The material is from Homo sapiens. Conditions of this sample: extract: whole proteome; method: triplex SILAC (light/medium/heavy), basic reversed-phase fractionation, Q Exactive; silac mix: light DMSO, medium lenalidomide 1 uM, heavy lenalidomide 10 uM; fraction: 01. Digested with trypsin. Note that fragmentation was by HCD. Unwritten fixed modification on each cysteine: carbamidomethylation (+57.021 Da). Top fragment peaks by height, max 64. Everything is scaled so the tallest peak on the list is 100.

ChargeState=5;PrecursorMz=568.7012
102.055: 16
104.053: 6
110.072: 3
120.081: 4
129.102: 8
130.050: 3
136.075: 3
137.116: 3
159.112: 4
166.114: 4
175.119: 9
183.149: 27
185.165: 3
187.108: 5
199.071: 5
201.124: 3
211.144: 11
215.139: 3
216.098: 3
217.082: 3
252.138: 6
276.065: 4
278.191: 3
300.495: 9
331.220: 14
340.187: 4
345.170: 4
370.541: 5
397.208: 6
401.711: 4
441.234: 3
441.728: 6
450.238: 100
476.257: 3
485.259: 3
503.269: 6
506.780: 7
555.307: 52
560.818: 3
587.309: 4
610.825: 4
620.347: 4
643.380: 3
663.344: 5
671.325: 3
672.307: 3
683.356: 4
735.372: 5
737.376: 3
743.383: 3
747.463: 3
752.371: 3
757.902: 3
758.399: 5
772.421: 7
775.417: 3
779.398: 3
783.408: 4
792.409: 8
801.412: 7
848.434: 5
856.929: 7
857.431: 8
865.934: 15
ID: VSSQKLEKPIEMGSSEPLPIADGDRR
Match confidence: 0.99
Modified residues: none
Matched intensity: 83%
Precursor neutral mass: 2838.470 Da
Fragment matches: 102.055: imm(E); 104.053: imm(M); 159.112: a2; 166.114: y2 2+; 175.119: y1; 183.149: int PI-CO; 187.108: b2; 199.071: int SE-H2O; 211.144: int PI; 216.098: int SQ; 217.082: int SE; 252.138: y4 2+; 300.495: y8 3+; 331.220: y2; 340.187: int PIE; 345.170: y6 2+; 370.541: y10 3+; 397.208: int PIAD; 401.711: y7 2+; 441.234: y8-H2O 2+; 441.728: y8-NH3 2+; 450.238: y8 2+; 485.259: y4-H2O; 503.269: y4; 506.780: y9 2+; 555.307: y10 2+; 610.825: y11-H2O 2+; 620.347: b11 2+; 643.380: b6; 663.344: y12 2+; 671.325: y6-H2O; 672.307: y6-NH3; 735.372: y14 2+; 757.902: b14 2+; 758.399: b14 2+ isotope; 772.421: b7; 792.409: b15-H2O 2+; 801.412: b15 2+; 856.929: b16-H2O 2+; 857.431: b16-H2O 2+ isotope; 865.934: b16 2+